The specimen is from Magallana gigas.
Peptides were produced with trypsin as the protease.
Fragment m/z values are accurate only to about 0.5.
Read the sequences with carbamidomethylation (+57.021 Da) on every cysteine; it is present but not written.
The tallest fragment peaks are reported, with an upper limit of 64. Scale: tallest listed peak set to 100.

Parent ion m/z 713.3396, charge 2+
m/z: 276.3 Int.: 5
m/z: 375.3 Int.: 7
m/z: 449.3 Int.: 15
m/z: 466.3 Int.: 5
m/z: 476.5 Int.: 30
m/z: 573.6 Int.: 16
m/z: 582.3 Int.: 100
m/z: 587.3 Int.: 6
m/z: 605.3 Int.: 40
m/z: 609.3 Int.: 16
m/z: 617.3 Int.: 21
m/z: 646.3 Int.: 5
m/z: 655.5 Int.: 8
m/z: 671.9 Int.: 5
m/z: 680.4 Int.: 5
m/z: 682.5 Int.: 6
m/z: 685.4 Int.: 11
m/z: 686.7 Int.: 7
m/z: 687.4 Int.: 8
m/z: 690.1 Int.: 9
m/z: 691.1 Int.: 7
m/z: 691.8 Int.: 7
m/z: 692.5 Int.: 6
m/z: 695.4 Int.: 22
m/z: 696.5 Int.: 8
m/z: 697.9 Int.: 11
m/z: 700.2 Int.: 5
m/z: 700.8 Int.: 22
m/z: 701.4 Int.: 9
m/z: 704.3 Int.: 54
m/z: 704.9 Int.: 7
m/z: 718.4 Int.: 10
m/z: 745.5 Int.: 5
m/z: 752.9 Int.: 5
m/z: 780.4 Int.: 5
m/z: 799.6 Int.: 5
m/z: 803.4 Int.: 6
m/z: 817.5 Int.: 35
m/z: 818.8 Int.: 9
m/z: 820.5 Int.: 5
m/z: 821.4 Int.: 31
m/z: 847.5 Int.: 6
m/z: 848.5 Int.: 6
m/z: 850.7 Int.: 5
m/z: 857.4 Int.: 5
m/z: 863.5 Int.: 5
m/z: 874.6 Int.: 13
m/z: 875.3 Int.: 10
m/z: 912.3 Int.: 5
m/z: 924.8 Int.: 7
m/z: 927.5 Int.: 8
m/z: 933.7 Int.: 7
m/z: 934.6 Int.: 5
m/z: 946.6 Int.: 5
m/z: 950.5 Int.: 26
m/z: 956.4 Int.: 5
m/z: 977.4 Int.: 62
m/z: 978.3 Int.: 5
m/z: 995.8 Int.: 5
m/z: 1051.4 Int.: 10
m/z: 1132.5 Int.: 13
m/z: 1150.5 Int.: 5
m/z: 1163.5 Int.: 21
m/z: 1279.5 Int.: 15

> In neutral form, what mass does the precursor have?
1424.665 Da, calculated as (m/z − 1.00728) × 2.

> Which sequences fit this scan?
DFWCVLETVEK 99%

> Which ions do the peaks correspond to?
y2 at 276.3, y3 at 375.3, b3 at 449.3, y4 at 476.5, y9++ at 582.3, y5-H2O at 587.3, y5 at 605.3, b4 at 609.3, a5 at 680.4, y6-NH3 at 701.4, p-H2O++ at 704.3, y6 at 718.4, y7-H2O at 799.6, b6-H2O at 803.4, y7 at 817.5, b6 at 821.4, b7 at 950.5, y8 at 977.4, y8 13C at 978.3, b8 at 1051.4, b9-H2O at 1132.5, b9 at 1150.5, y9 at 1163.5, b10 at 1279.5

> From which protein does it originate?
RUN and FYVE domain-containing protein 2 (A0A8W8IM92), residues 116 to 126.

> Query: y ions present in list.
y2, y3, y4, y5, y6, y7, y8 and y9.